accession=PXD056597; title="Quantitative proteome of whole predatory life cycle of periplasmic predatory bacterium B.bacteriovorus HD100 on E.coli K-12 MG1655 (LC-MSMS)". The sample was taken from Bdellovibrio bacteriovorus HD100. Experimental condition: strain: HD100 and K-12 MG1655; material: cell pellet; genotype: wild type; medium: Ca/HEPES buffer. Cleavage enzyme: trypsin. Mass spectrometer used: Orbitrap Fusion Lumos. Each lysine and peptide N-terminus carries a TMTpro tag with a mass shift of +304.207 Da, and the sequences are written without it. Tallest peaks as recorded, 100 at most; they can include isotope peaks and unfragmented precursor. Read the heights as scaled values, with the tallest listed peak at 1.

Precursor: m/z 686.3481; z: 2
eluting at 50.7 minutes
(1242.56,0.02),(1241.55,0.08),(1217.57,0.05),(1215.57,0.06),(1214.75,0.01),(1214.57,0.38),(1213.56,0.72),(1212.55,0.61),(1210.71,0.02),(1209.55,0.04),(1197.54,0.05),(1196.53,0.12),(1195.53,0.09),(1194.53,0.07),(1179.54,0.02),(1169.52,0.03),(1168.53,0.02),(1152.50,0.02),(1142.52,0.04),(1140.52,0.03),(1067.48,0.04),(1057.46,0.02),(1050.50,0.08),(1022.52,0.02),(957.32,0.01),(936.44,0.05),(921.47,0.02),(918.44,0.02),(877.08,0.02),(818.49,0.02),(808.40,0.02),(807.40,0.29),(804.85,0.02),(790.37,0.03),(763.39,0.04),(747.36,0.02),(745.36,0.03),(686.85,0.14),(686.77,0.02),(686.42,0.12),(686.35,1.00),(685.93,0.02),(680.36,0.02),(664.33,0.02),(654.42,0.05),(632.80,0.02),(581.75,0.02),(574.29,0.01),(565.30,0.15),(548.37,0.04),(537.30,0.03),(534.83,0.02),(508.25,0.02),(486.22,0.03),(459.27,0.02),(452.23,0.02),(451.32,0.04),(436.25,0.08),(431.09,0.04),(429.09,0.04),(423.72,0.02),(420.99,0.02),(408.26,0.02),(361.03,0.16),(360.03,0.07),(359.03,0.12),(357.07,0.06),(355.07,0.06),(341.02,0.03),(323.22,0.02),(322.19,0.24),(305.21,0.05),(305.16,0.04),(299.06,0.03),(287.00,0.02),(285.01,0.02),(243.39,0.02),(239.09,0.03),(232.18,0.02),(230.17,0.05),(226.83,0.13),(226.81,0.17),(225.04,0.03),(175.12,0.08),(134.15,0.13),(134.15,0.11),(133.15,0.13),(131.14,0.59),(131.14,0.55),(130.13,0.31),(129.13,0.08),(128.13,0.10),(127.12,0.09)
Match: MEPTTGEFR
Conf.: 99%
Other contenders: nothing close
Modified residues: only the fixed ones; Calculated monoisotopic mass: 1370.6825 Da; Precursor mass error: -0.6 ppm; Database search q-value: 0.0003; Protein match: DUF883 domain-containing protein (Bd1524, Q6MMU9); Residues: 1-9; Protein's organism: Bdellovibrio bacteriovorus
Fragment assignments:
686.35: precursor++
131.14: tag reporter
131.14: tag reporter
130.13: tag reporter
807.40: y7
322.19: y2
565.30: b2
686.85: precursor++ M+1
134.15: tag reporter
133.15: tag reporter
134.15: tag reporter
128.13: tag reporter
127.12: tag reporter
1050.50: b7
436.25: b1
129.13: tag reporter
175.12: y1
305.21: cleaved tag
936.44: y8
305.16: y2-NH3
763.39: b4
790.37: y7-NH3
486.22: int PTTGE
537.30: a2
808.40: y7 M+1
1022.52: a7
921.47: b6
508.25: y4
408.26: a1
918.44: y8-H2O